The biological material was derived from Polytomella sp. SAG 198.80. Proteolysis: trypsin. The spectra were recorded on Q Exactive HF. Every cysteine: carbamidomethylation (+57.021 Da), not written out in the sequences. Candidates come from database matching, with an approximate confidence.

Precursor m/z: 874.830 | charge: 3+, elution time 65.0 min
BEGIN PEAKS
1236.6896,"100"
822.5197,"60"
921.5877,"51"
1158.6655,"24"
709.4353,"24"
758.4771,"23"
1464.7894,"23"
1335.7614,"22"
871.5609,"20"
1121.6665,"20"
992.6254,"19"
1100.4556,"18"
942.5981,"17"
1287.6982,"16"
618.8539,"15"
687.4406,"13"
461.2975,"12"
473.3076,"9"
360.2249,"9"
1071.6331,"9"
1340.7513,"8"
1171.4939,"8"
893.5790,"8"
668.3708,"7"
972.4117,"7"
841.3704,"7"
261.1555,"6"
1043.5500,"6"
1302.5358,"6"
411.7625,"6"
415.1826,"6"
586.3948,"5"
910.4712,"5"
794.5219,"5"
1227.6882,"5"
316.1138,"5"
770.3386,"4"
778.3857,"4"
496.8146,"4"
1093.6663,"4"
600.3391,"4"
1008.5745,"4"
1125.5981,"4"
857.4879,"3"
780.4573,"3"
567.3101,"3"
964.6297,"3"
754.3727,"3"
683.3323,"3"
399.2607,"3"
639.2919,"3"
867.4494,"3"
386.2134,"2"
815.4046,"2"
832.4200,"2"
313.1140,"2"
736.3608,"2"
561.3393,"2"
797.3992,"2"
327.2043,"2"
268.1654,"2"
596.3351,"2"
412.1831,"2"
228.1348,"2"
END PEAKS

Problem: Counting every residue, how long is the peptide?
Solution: 24 amino acid residues.

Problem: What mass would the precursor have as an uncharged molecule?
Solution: The expression (m/z − 1.00728) × 3 evaluates to 2621.468 Da.

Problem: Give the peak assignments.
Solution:
261.1555,y2
360.2249,y3
473.3076,y4
586.3948,y5
687.4406,y6
758.4771,y7
871.5609,y8
942.5981,y9
1071.6331,y10
1158.6655,y11
386.2134,b3
709.4353,b6
822.5197,b7
411.7625,b7++
921.5877,b8
461.2975,b8++
992.6254,b9
496.8146,b9++
1121.6665,b10
561.3393,b10++
1236.6896,b11
618.8539,b11++
1335.7614,b12
867.4494,b16-H2O++
794.5219,a7
964.6297,a9
1093.6663,a10
316.1138,AED internal
327.2043,IVN internal
399.2607,LATL internal
415.1826,VAED internal

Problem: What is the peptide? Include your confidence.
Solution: TQRPLLIVAEDVESEALATLIVNK
Chance of being right: 99%